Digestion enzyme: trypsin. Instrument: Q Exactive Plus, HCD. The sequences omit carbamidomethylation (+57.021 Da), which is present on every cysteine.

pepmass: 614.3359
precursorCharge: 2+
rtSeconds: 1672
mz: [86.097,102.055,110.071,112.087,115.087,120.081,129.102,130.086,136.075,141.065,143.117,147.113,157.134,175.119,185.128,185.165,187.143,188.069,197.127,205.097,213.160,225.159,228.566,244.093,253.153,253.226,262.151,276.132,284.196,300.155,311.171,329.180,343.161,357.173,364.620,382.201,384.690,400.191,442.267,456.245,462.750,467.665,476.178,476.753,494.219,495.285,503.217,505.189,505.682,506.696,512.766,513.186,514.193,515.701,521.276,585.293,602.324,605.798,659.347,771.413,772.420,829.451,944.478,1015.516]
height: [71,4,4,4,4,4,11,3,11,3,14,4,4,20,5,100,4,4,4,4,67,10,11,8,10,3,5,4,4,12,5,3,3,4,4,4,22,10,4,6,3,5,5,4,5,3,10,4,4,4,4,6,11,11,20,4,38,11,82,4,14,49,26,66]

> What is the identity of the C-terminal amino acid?
Residue: arginine (R).

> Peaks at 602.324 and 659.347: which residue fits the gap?
The difference is 57.023, which corresponds to glycine (G), residue mass 57.021.

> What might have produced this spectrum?
1. VLADGLGPSGVSR (99%)

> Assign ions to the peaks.
y1+ +R (175.119); y2+ +S (262.151); y6+ (602.324); y7+ +G (659.347); y9+ +GL (829.451); y10+ +D (944.478); y11+ +A (1015.516); b2+ +VL (213.160); b3+ +A (284.196); b5+ +DG (456.245); y6-NH3+ (585.293); a2+ (185.165); internal LA-CO (157.134); internal LA (185.128); internal ADG (244.093); internal LAD (300.155); internal DGLG (343.161); L/I immonium (86.097); R-NH3 immonium (112.087)

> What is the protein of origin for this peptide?
SGNH hydrolase family protein (CCNA_02235, A0A0H3C9W5), residues 290 to 302.

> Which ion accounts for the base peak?
Peak at m/z 185.165, assigned a2+: the first 2 residues (VL), charge 1+, minus CO.

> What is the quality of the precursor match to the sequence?
The calculated m/z is 614.3382, so the error is -3.8 ppm.

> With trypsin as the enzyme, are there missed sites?
No.